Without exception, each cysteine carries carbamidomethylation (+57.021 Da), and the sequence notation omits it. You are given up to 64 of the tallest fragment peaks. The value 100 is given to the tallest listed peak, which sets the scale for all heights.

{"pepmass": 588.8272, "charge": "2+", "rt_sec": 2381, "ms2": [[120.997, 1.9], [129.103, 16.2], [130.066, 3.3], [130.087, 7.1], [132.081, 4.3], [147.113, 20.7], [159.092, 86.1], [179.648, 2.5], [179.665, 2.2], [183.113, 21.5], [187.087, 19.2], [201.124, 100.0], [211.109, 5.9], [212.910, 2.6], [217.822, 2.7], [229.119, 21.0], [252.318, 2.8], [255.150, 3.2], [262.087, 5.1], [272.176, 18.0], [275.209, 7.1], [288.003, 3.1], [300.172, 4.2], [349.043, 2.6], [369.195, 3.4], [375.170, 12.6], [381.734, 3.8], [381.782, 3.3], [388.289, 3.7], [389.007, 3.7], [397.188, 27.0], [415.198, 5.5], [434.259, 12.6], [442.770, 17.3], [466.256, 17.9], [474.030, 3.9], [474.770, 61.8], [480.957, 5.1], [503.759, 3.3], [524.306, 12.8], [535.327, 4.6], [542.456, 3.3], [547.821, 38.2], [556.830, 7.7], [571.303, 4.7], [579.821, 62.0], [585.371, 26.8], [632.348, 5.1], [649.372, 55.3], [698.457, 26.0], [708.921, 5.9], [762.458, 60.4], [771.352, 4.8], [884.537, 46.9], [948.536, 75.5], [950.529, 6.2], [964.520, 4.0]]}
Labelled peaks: y1 = 147.113, y2 = 275.209, y3 = 388.289, y4 = 535.327, y5 = 649.372, y6 = 762.458, y6(2+) = 381.734, y7 = 948.536, y7(2+) = 474.770, y8(2+) = 524.306, b2 = 229.119, b3 = 415.198, y1-H2O = 129.103, y1-NH3 = 130.087, y5-CH4SO = 585.371, y5-NH3 = 632.348, y6-CH4SO = 698.457, y7-CH4SO = 884.537, y7-CH4SO(2+) = 442.770, y7-NH3(2+) = 466.256, b2-H2O = 211.109, b3-H2O = 397.188, b6-H2O = 771.352, a2 = 201.124, prec-CH4SO(2+) = 556.830, prec-H2O(2+) = 579.821, int NM[Oxidation] = 262.087, int WL-CO = 272.176, int WL = 300.172, int LNM[Oxidation] = 375.170, imm(W) = 159.092
Peptide call: EVWLNM[Oxidation]LKK - 0.99
Chemical formula: C54H89N13O14S | Monoisotopic mass: 1175.6373 Da | Precursor error: +2.2 ppm | Source protein: G1/S-specific cyclin-E2 (CCNE2, O96020) | Residues: 112-120 | Species: Homo sapiens | Order taken from the database: none

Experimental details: The material is from Homo sapiens. Protease for the digest: trypsin. Fragmentation = HCD.